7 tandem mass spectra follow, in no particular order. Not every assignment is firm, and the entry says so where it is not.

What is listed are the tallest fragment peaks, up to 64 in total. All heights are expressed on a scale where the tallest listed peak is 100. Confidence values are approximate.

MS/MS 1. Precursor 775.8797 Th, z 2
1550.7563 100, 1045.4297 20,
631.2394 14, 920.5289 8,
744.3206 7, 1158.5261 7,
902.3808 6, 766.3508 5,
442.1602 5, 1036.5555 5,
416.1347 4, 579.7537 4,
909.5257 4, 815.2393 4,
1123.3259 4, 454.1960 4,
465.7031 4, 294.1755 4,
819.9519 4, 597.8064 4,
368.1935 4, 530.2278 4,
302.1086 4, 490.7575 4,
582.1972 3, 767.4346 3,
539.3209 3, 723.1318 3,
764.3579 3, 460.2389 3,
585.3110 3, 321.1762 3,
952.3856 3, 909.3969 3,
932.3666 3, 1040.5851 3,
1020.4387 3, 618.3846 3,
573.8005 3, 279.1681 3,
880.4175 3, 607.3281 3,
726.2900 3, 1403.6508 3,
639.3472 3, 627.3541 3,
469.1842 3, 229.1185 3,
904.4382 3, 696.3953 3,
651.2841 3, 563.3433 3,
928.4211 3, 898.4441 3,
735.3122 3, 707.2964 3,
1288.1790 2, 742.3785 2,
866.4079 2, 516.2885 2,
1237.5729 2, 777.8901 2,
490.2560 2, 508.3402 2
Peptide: M(ox)DGT(-h2o)LDIWDLVFK
Estimated probability: 15%
Other possibilities: M(ox)D(-h2o)GTLDIWDLVFK 10%; M(ox)DGTLD(-h2o)IWDLVFK 10%
Matched peaks (first sequence):
1550.7563 100 [prec], 1045.4297 20 [b9],
631.2394 14 [b6], 920.5289 8 [y7],
744.3206 7 [b7], 1158.5261 7 [b10],
902.3808 6 [unassigned], 766.3508 5 [unassigned],
442.1602 5 [unassigned], 1036.5555 5 [unassigned],
416.1347 4 [unassigned], 579.7537 4 [unassigned],
909.5257 4 [unassigned], 815.2393 4 [unassigned],
1123.3259 4 [unassigned], 454.1960 4 [unassigned],
465.7031 4 [unassigned], 294.1755 4 [y2],
819.9519 4 [unassigned], 597.8064 4 [unassigned],
368.1935 4 [unassigned], 530.2278 4 [unassigned],
302.1086 4 [unassigned], 490.7575 4 [unassigned],
582.1972 3 [unassigned], 767.4346 3 [unassigned],
539.3209 3 [unassigned], 723.1318 3 [unassigned],
764.3579 3 [unassigned], 460.2389 3 [unassigned],
585.3110 3 [unassigned], 321.1762 3 [unassigned],
952.3856 3 [unassigned], 909.3969 3 [unassigned],
932.3666 3 [unassigned], 1040.5851 3 [unassigned],
1020.4387 3 [unassigned], 618.3846 3 [unassigned],
573.8005 3 [unassigned], 279.1681 3 [unassigned],
880.4175 3 [unassigned], 607.3281 3 [y10-H2O++],
726.2900 3 [unassigned], 1403.6508 3 [unassigned],
639.3472 3 [unassigned], 627.3541 3 [unassigned],
469.1842 3 [unassigned], 229.1185 3 [unassigned],
904.4382 3 [unassigned], 696.3953 3 [unassigned],
651.2841 3 [unassigned], 563.3433 3 [unassigned],
928.4211 3 [unassigned], 898.4441 3 [unassigned],
735.3122 3 [unassigned], 707.2964 3 [unassigned],
1288.1790 2 [unassigned], 742.3785 2 [unassigned],
866.4079 2 [b8-CH4SO], 516.2885 2 [unassigned],
1237.5729 2 [unassigned], 777.8901 2 [unassigned],
490.2560 2 [unassigned], 508.3402 2 [unassigned]

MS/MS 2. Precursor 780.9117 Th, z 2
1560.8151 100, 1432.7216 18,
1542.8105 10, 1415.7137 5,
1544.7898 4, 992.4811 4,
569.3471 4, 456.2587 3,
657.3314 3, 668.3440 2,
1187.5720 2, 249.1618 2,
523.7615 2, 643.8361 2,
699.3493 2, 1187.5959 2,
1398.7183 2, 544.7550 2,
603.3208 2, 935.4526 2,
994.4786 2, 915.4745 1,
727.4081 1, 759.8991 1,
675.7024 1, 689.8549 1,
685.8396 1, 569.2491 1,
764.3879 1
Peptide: KPMVLGHEAAGTVTK plus a sodium ion in place of a proton (+21.982 Da), site not determined
Estimated probability: 40%
Other possibilities: -
Matched peaks:
1560.8151 100 [prec], 1432.7216 18 [y14],
1542.8105 10 [unassigned], 1415.7137 5 [y14-NH3],
1544.7898 4 [unassigned], 992.4811 4 [y10],
569.3471 4 [b5], 456.2587 3 [b4],
657.3314 3 [b13++], 668.3440 2 [y13++],
1187.5720 2 [unassigned], 249.1618 2 [unassigned],
523.7615 2 [unassigned], 643.8361 2 [unassigned],
699.3493 2 [b14-NH3++], 1187.5959 2 [y12-NH3],
1398.7183 2 [unassigned], 544.7550 2 [unassigned],
603.3208 2 [unassigned], 935.4526 2 [y9],
994.4786 2 [unassigned], 915.4745 1 [unassigned],
727.4081 1 [unassigned], 759.8991 1 [unassigned],
675.7024 1 [unassigned], 689.8549 1 [unassigned],
685.8396 1 [unassigned], 569.2491 1 [unassigned],
764.3879 1 [unassigned]

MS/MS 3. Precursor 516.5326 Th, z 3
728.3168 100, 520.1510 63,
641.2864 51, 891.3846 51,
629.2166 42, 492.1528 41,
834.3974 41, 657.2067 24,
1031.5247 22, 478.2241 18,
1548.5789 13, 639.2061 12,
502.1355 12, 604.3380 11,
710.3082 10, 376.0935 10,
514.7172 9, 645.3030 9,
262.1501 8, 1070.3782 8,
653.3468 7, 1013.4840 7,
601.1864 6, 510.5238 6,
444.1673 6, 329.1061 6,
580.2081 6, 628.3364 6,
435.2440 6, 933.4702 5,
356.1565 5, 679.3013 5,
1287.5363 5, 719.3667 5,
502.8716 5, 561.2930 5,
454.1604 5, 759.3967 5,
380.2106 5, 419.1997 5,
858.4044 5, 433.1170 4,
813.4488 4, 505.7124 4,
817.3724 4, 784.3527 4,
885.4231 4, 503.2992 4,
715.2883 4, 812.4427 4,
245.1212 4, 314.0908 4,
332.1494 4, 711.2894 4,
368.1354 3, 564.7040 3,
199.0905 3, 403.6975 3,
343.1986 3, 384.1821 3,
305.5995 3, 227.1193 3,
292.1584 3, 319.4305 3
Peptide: M(ox)MN(-nh3)GSHYSYSESR
Estimated probability: 60%
Other possibilities: MM(ox)N(-nh3)GSHYSYSESR 10%
Matched peaks (first sequence):
728.3168 100 [y6], 520.1510 63 [b5],
641.2864 51 [y5], 891.3846 51 [y7],
629.2166 42 [a6], 492.1528 41 [a5],
834.3974 41 [unassigned], 657.2067 24 [b6],
1031.5247 22 [unassigned], 478.2241 18 [y4],
1548.5789 13 [unassigned], 639.2061 12 [b6-H2O],
502.1355 12 [b5-H2O], 604.3380 11 [unassigned],
710.3082 10 [y6-H2O], 376.0935 10 [b3],
514.7172 9 [y8++], 645.3030 9 [unassigned],
262.1501 8 [y2], 1070.3782 8 [b9],
653.3468 7 [unassigned], 1013.4840 7 [unassigned],
601.1864 6 [unassigned], 510.5238 6 [prec-H2O+++],
444.1673 6 [unassigned], 329.1061 6 [b6++],
580.2081 6 [unassigned], 628.3364 6 [unassigned],
435.2440 6 [unassigned], 933.4702 5 [unassigned],
356.1565 5 [y6-NH3++], 679.3013 5 [unassigned],
1287.5363 5 [unassigned], 719.3667 5 [unassigned],
502.8716 5 [unassigned], 561.2930 5 [unassigned],
454.1604 5 [b8++], 759.3967 5 [unassigned],
380.2106 5 [unassigned], 419.1997 5 [unassigned],
858.4044 5 [unassigned], 433.1170 4 [b4],
813.4488 4 [unassigned], 505.7124 4 [y8-H2O++],
817.3724 4 [unassigned], 784.3527 4 [unassigned],
885.4231 4 [unassigned], 503.2992 4 [unassigned],
715.2883 4 [unassigned], 812.4427 4 [unassigned],
245.1212 4 [y2-NH3], 314.0908 4 [unassigned],
332.1494 4 [unassigned], 711.2894 4 [y6-NH3],
368.1354 3 [unassigned], 564.7040 3 [unassigned],
199.0905 3 [unassigned], 403.6975 3 [unassigned],
343.1986 3 [unassigned], 384.1821 3 [unassigned],
305.5995 3 [unassigned], 227.1193 3 [unassigned],
292.1584 3 [unassigned], 319.4305 3 [unassigned]

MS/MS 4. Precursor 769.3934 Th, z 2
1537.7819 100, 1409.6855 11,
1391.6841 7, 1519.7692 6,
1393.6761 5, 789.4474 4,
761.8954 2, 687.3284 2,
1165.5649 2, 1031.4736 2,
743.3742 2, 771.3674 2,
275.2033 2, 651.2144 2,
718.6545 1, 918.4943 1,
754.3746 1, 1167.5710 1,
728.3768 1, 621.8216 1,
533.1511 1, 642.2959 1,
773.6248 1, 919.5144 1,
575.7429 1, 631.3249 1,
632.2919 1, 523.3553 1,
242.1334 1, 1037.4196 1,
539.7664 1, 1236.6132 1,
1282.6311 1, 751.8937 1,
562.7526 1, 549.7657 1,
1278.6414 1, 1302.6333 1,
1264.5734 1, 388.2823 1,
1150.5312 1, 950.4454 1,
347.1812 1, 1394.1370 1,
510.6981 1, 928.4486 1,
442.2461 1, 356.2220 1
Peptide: KMLSC(cam)EHELLKK plus a sodium ion in place of a proton (+21.982 Da), site not determined
Estimated probability: 90%
Other possibilities: -
Protein: Cysteine-rich secretory protein 1 (Crisp1, Q03401)
Matched peaks:
1537.7819 100 [prec], 1409.6855 11 [y11],
1391.6841 7 [b11], 1519.7692 6 [unassigned],
1393.6761 5 [unassigned], 789.4474 4 [y6],
761.8954 2 [unassigned], 687.3284 2 [b11-H2O++],
1165.5649 2 [y9], 1031.4736 2 [unassigned],
743.3742 2 [unassigned], 771.3674 2 [unassigned],
275.2033 2 [y2], 651.2144 2 [unassigned],
718.6545 1 [unassigned], 918.4943 1 [y7],
754.3746 1 [unassigned], 1167.5710 1 [unassigned],
728.3768 1 [unassigned], 621.8216 1 [unassigned],
533.1511 1 [unassigned], 642.2959 1 [unassigned],
773.6248 1 [unassigned], 919.5144 1 [unassigned],
575.7429 1 [b9++], 631.3249 1 [y10-NH3++],
632.2919 1 [b10++], 523.3553 1 [unassigned],
242.1334 1 [b2-H2O], 1037.4196 1 [b8],
539.7664 1 [y8++], 1236.6132 1 [unassigned],
1282.6311 1 [unassigned], 751.8937 1 [unassigned],
562.7526 1 [unassigned], 549.7657 1 [unassigned],
1278.6414 1 [y10], 1302.6333 1 [unassigned],
1264.5734 1 [unassigned], 388.2823 1 [y3],
1150.5312 1 [unassigned], 950.4454 1 [unassigned],
347.1812 1 [unassigned], 1394.1370 1 [unassigned],
510.6981 1 [b8-NH3++], 928.4486 1 [unassigned],
442.2461 1 [b4-H2O], 356.2220 1 [unassigned]

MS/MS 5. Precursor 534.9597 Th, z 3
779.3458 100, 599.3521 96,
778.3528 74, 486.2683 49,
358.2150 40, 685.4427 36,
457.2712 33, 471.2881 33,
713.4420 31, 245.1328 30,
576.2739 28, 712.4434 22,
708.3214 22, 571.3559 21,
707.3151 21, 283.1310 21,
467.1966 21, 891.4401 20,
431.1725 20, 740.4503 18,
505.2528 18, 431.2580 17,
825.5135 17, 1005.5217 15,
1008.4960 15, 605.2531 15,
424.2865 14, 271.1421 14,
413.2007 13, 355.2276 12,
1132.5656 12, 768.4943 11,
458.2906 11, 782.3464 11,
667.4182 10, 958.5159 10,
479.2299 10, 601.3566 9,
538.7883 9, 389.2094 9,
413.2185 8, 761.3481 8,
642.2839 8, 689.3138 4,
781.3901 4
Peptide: PFILGALIAMYEHK
Estimated probability: 99%
Other possibilities: -
Bonds covered: 9 of 13
Protein: Glucose-6-phosphate isomerase (Gpi, P06745)
Order not fixed by the main ion series: P1-F2, G5-A6, E12-K14
Matched peaks:
779.3458 100 [unassigned], 599.3521 96 [b6],
778.3528 74 [y6], 486.2683 49 [unassigned],
358.2150 40 [b3], 685.4427 36 [unassigned],
457.2712 33 [unassigned], 471.2881 33 [b4],
713.4420 31 [unassigned], 245.1328 30 [b2],
576.2739 28 [y4], 712.4434 22 [b7],
708.3214 22 [unassigned], 571.3559 21 [a6],
707.3151 21 [y5], 283.1310 21 [unassigned],
467.1966 21 [unassigned], 891.4401 20 [y7],
431.1725 20 [unassigned], 740.4503 18 [unassigned],
505.2528 18 [unassigned], 431.2580 17 [unassigned],
825.5135 17 [b8], 1005.5217 15 [unassigned],
1008.4960 15 [unassigned], 605.2531 15 [unassigned],
424.2865 14 [unassigned], 271.1421 14 [unassigned],
413.2007 13 [unassigned], 355.2276 12 [unassigned],
1132.5656 12 [y10], 768.4943 11 [unassigned],
458.2906 11 [unassigned], 782.3464 11 [unassigned],
667.4182 10 [unassigned], 958.5159 10 [unassigned],
479.2299 10 [int IAMY], 601.3566 9 [unassigned],
538.7883 9 [unassigned], 389.2094 9 [unassigned],
413.2185 8 [y3], 761.3481 8 [unassigned],
642.2839 8 [unassigned], 689.3138 4 [y5-H2O],
781.3901 4 [unassigned]

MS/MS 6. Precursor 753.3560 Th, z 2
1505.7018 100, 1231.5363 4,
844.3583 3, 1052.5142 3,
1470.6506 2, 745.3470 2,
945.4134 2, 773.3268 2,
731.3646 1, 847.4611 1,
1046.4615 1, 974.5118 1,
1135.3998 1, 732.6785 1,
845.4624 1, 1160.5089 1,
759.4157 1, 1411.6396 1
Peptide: M(ox)EWS(-h2o)IQATTNAQK
Estimated probability: 20%
Other possibilities: M(ox)E(-h2o)WSIQATTNAQK 15%
Matched peaks (first sequence):
1505.7018 100 [prec], 1231.5363 4 [b11],
844.3583 3 [b7], 1052.5142 3 [unassigned],
1470.6506 2 [unassigned], 745.3470 2 [unassigned],
945.4134 2 [b8], 773.3268 2 [b6],
731.3646 1 [unassigned], 847.4611 1 [unassigned],
1046.4615 1 [b9], 974.5118 1 [y9],
1135.3998 1 [unassigned], 732.6785 1 [unassigned],
845.4624 1 [unassigned], 1160.5089 1 [b10],
759.4157 1 [unassigned], 1411.6396 1 [unassigned]

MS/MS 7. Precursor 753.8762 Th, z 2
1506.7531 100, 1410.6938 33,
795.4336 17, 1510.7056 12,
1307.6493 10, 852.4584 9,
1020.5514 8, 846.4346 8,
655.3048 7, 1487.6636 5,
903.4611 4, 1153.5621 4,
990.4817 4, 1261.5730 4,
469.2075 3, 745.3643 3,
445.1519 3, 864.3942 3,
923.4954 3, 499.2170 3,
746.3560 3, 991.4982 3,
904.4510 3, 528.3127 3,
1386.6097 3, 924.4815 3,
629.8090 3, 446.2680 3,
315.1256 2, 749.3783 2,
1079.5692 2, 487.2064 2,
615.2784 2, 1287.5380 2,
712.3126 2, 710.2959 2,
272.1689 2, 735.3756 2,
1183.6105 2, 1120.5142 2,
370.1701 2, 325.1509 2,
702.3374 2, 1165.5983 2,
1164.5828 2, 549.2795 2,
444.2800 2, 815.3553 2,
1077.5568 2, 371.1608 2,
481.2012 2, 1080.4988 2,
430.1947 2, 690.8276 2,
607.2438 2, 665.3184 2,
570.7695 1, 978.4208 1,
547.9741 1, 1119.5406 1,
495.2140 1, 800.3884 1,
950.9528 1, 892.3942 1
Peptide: PTGSSGPAGPP(ox)GPQGVK
Estimated probability: 70%
Other possibilities: -
Matched peaks:
1506.7531 100 [prec], 1410.6938 33 [unassigned],
795.4336 17 [y8], 1510.7056 12 [unassigned],
1307.6493 10 [unassigned], 852.4584 9 [y9],
1020.5514 8 [y11], 846.4346 8 [unassigned],
655.3048 7 [b8], 1487.6636 5 [unassigned],
903.4611 4 [unassigned], 1153.5621 4 [unassigned],
990.4817 4 [unassigned], 1261.5730 4 [b15],
469.2075 3 [b6-H2O], 745.3643 3 [prec-NH3++],
445.1519 3 [unassigned], 864.3942 3 [unassigned],
923.4954 3 [y10], 499.2170 3 [unassigned],
746.3560 3 [unassigned], 991.4982 3 [unassigned],
904.4510 3 [unassigned], 528.3127 3 [y5],
1386.6097 3 [unassigned], 924.4815 3 [unassigned],
629.8090 3 [unassigned], 446.2680 3 [unassigned],
315.1256 2 [unassigned], 749.3783 2 [unassigned],
1079.5692 2 [unassigned], 487.2064 2 [b6],
615.2784 2 [unassigned], 1287.5380 2 [unassigned],
712.3126 2 [b9], 710.2959 2 [unassigned],
272.1689 2 [unassigned], 735.3756 2 [unassigned],
1183.6105 2 [unassigned], 1120.5142 2 [unassigned],
370.1701 2 [unassigned], 325.1509 2 [b4-H2O],
702.3374 2 [unassigned], 1165.5983 2 [unassigned],
1164.5828 2 [y13], 549.2795 2 [unassigned],
444.2800 2 [unassigned], 815.3553 2 [unassigned],
1077.5568 2 [y12], 371.1608 2 [unassigned],
481.2012 2 [unassigned], 1080.4988 2 [unassigned],
430.1947 2 [b5], 690.8276 2 [unassigned],
607.2438 2 [unassigned], 665.3184 2 [unassigned],
570.7695 1 [unassigned], 978.4208 1 [unassigned],
547.9741 1 [unassigned], 1119.5406 1 [unassigned],
495.2140 1 [unassigned], 800.3884 1 [unassigned],
950.9528 1 [unassigned], 892.3942 1 [unassigned]

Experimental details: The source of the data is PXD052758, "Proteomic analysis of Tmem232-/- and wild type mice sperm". The biological material was derived from Mus musculus. Digestion was done with trypsin. Measured on timsTOF Pro. The peak lists were processed by MaxQuant, which moves fragments of known charge to their 1+ m/z.